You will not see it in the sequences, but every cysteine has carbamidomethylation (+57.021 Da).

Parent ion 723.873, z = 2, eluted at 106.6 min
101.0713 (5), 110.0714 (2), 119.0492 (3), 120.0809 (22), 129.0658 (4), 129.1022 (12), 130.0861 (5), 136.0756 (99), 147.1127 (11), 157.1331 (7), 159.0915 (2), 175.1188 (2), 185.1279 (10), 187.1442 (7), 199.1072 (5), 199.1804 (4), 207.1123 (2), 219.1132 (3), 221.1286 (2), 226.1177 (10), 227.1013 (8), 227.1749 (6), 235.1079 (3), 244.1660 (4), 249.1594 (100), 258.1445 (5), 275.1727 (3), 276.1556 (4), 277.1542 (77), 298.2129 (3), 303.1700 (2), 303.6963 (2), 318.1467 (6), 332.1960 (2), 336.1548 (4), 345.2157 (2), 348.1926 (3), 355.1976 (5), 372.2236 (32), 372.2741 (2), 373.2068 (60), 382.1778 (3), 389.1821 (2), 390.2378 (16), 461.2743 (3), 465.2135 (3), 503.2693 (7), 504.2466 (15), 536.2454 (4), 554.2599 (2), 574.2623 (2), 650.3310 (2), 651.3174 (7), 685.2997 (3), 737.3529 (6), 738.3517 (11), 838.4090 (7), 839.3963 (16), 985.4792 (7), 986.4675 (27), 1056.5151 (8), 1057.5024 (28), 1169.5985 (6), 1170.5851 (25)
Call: YLLAFTSFMPQ(deam)K
Confidence: secure
Mods: deamidation on Q11 | Formula: C70H103N13O18S | Protein's organism: Streptococcus mutans
Peak annotations: y1 (147.1127), y2 (276.1556), y3 (373.2068), y4 (504.2466), y5 (651.3174), y6 (738.3517), y7 (839.3963), y8 (986.4675), y9 (1057.5024), y10 (1170.5851), b2 (277.1542), b3 (390.2378), b4 (461.2743), y1-18 (129.1022), y1-17 (130.0861), y2-18 (258.1445), y3-18 (355.1976), b3-18 (372.2236), b9-18 (1056.5151), a2 (249.1594), int LA-28 (157.1331), int LA (185.1279), int PQ(deam)-28 (199.1072), int LL-28 (199.1804), int SF-28 (207.1123), int AF (219.1132), int PQ(deam) (227.1013), int LL (227.1749), int SF (235.1079), int LLA (298.2129), int FTS-18 (318.1467), int LAF (332.1960), int FTS (336.1548), imm(F) (120.0809), imm(Y) (136.0756)

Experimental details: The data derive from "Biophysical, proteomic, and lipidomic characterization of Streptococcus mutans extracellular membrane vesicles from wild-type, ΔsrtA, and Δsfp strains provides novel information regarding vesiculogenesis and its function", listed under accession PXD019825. Organism(s): Streptococcus mutans serotype C. Sample details: material: cytoplasmic membrane; medium: Terleckyj defined medium; genotype: srtA deletion. The protease used was trypsin. Instrument: Q Exactive HF.